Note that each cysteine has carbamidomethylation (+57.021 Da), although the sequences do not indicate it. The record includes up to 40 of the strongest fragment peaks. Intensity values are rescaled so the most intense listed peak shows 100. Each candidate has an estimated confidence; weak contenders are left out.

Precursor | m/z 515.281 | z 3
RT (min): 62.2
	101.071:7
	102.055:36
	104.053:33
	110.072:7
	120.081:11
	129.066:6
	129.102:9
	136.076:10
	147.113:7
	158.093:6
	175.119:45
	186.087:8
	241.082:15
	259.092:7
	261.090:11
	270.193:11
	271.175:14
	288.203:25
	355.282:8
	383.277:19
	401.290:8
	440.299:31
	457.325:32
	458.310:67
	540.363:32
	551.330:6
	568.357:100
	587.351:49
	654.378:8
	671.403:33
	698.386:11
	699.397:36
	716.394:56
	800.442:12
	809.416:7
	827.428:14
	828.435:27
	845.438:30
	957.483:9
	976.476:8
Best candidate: RLLGQMEEEGILR
Confidence in the match: confident, 99%
Molecular formula: C65H114N20O21S; Calculated monoisotopic mass: 1542.8188 Da; Source protein: Phosphoenolpyruvate carboxykinase, cytosolic [GTP] (PCK1, P35558)
Peak assignments: b5 = 568.357, y4 = 458.310, y6 = 716.394, y5 = 587.351, y1 = 175.119, immonium E = 102.055, b6 = 699.397, immonium M = 104.053, a6 = 671.403, a5 = 540.363, b4 = 440.299, y7 = 845.438, b7 = 828.435, y2 = 288.203, b3 = 383.277, internal-EE-H2O = 241.082, y2-NH3 = 271.175, y7-H2O = 827.428, a7 = 800.442, b2 = 270.193, y6-H2O = 698.386, internal-ME = 261.090, b8 = 957.483, y8 = 976.476, y3 = 401.290, a3 = 355.282, internal-GQ = 186.087, internal-EE = 259.092, immonium Q = 101.071, b5-NH3 = 551.330, y1-NH3 = 158.093

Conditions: Biological source: Homo sapiens. Ion dissociation was performed by HCD.